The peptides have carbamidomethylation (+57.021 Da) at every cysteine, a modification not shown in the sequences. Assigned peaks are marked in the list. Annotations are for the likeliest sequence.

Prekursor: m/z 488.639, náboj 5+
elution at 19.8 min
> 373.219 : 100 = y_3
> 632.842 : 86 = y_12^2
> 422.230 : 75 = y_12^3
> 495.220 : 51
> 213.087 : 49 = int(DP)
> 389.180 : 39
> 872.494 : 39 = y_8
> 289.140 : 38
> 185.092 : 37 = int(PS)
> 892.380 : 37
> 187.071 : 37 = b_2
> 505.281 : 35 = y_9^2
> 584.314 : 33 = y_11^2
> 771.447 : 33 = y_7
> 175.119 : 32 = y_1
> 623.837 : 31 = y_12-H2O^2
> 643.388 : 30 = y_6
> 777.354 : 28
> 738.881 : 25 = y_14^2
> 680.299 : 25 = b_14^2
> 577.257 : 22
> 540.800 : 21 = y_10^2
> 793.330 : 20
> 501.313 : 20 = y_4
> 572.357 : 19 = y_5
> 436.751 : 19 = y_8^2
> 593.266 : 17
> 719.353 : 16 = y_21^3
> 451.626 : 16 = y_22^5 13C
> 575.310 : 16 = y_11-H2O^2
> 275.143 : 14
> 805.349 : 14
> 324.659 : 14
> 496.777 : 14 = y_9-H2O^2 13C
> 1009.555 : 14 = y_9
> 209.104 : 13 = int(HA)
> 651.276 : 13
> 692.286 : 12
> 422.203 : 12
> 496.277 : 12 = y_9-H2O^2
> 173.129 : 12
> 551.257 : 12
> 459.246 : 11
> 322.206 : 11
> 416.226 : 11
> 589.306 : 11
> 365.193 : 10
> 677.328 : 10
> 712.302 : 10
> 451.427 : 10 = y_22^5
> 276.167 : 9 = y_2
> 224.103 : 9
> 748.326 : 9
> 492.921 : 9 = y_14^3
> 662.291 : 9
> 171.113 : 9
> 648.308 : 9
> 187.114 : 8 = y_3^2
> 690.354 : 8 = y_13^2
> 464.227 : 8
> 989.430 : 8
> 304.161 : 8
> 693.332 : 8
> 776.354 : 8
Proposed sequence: ADPSGPTHAEPDPSAHTQAAKPTR
Reliability: confident, 99%
Modified residues: none; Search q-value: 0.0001; Source protein: ASPSCR1 tether for SLC2A4, UBX domain containing (aspscr1, A0A671TLF3); Position in protein: 574-597; Organism: Sparus aurata; Precursor neutral mass: 2438.159 Da
Probable second peptide in the scan: AIHHIVTDSGEER, charge 3, m/z 488.58; its peaks: y_2 = 304.161 | b_4 = 459.246 | y_5 = 577.257 | y_6 = 692.286 | y_7 = 793.330

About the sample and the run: Origin (species): Sparus aurata. Conditions of this sample: material: liver; trial: overcrowding; time: 54 days. Protease for the digest: trypsin. Acquired on Q Exactive.